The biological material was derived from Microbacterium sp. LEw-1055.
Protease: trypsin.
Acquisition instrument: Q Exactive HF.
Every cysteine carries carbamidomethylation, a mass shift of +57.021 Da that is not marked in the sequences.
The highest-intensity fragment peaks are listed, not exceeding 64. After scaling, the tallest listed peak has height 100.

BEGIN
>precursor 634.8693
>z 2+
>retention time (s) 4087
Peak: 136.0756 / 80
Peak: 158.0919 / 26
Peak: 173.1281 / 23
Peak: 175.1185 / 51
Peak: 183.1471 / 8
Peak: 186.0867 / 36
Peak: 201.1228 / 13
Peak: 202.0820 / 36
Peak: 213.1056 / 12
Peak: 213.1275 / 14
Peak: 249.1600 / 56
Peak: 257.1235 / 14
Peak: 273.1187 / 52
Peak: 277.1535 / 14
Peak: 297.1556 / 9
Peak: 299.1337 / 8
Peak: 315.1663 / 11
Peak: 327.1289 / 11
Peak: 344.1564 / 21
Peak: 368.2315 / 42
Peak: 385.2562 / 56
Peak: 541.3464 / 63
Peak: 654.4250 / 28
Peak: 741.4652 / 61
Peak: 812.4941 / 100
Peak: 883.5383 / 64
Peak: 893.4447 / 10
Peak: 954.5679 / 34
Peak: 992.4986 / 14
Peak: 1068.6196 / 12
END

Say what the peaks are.
175.1185	y1
385.2562	y3
541.3464	y5
654.4250	y6
741.4652	y7
812.4941	y8
883.5383	y9
954.5679	y10
1068.6196	y11
201.1228	b2
315.1663	b3
158.0919	y1-NH3
368.2315	y3-NH3
297.1556	b3-H2O
173.1281	a2
186.0867	internal NA
202.0820	internal SN
257.1235	internal NAA
273.1187	internal SNA
344.1564	internal SNAA

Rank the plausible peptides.
- ISNAAASLGVPLR: confident

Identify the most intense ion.
The ion y8 gives the peak at m/z 812.4941; it corresponds to the last 8 residues (ASLGVPLR), charge 1+.

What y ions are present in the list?
y1, y3, y5, y6, y7, y8, y9, y10 and y11.